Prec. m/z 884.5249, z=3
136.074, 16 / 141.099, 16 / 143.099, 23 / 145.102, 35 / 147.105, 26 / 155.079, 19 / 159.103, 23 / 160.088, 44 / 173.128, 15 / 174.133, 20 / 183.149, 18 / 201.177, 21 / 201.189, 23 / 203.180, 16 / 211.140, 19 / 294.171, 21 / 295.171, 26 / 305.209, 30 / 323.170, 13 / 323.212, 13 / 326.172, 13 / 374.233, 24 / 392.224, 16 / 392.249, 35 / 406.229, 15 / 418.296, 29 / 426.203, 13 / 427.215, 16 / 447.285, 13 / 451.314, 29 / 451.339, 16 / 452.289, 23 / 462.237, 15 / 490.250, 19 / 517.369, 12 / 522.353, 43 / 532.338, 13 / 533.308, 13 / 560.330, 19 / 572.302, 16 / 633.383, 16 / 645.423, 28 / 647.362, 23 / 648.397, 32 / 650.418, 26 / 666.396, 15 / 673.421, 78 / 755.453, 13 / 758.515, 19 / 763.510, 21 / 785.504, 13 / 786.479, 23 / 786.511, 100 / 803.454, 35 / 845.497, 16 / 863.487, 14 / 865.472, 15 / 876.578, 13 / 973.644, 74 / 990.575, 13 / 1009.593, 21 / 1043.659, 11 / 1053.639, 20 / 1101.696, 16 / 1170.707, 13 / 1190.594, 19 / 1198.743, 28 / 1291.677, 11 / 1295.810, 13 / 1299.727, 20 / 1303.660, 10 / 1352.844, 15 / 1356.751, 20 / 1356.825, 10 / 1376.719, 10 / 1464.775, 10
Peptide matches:
- [iTRAQ8plex]-SPALLPSTVEGPPGAPLLQAK[iTRAQ8plex]	0.99
PTMs: an iTRAQ 8-plex tag on the N-terminus and an iTRAQ 8-plex tag on K21
Monoisotopic mass: 2650.5519 Da
Error: +0.4 ppm
Bonds covered: 15 of 20
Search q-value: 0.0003
Source protein: 182 kDa tankyrase-1-binding protein (Tnks1bp1, P58871)
Position in protein: 568-588
Taxon: Mus musculus
Identified fragments: 451.314 -> y1, 522.353 -> y2, 650.418 -> y3, 763.510 -> y4, 876.578 -> y5, 973.644 -> y6, 1101.696 -> y8, 1198.743 -> y9, 1295.810 -> y10, 648.397 -> y10++, 1352.844 -> y11, 392.249 -> b1, 560.330 -> b3, 673.421 -> b4, 786.511 -> b5, 1170.707 -> b9, 1299.727 -> b10, 1356.751 -> b11, 633.383 -> y3-NH3, 1053.639 -> b8-H2O, 532.338 -> a3, 645.423 -> a4, 758.515 -> a5, 323.170 -> int. PPGA, 452.289 -> int. PLLQ, 533.308 -> int. PPGAPL

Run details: Species: Mus musculus. Experimental condition: material: cultured fibroblast cells; time: 24 h treatment; medium: DMEM with 10% fetal bovine serum; mixed in run: normal NIH-3T3 and Ras-transformed NIH-3T3 cells treated with vehicle (DMSO), geldanamycin, PU-H71 or pochoxime A. Proteolysis: trypsin. The instrument used was TripleTOF 5600.